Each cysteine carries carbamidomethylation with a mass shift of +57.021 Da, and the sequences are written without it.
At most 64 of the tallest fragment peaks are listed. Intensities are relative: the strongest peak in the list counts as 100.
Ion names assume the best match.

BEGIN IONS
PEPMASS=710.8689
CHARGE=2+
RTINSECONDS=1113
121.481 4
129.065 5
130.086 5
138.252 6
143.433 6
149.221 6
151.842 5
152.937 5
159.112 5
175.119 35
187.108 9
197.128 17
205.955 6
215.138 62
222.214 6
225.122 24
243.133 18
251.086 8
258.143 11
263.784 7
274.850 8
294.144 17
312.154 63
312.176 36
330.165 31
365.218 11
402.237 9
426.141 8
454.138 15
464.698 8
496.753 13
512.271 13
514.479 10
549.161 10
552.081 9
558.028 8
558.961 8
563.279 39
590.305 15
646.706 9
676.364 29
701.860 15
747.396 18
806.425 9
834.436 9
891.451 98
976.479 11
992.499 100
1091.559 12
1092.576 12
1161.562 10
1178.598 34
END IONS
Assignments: y1 (175.12), y2 (312.18), y4 (563.28), y5 (676.36), y6 (747.40), y7 (834.44), y8 (891.45), y9 (992.50), y9^2 (496.75), y10 (1091.56), y11 (1178.60), b2 (243.13), b3 (330.17), y11-17 (1161.56), b2-18 (225.12), b3-18 (312.15), b5-18 (512.27), a2 (215.14), precursor-18^2 (701.86), int SV-28 (159.11), int SV (187.11), int VTG (258.14)
Likeliest peptide: ELSVTGSAINHHR, probability 99%
Formula: C59H97N21O20
Bonds covered: 10 of 12
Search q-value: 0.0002
Source protein: Nucleoporin POM152 (POM152, P39685)
Location: 216-228
Residues whose order the peaks leave open: E1-L2, N10-H11

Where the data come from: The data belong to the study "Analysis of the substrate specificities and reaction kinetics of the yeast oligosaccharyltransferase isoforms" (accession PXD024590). Source organism: Saccharomyces cerevisiae. Sample conditions: strain: BY4742 derivative; material: purified oligosaccharyltransferase complex; genotype: OST3 complex only (ost6 deletion, OST3 overexpression, OST4-1D4 tag); extract: tryptic peptides, EndoH deglycosylated. Peptides were produced with trypsin as the protease. Which instrument and fragmentation? Q Exactive and HCD.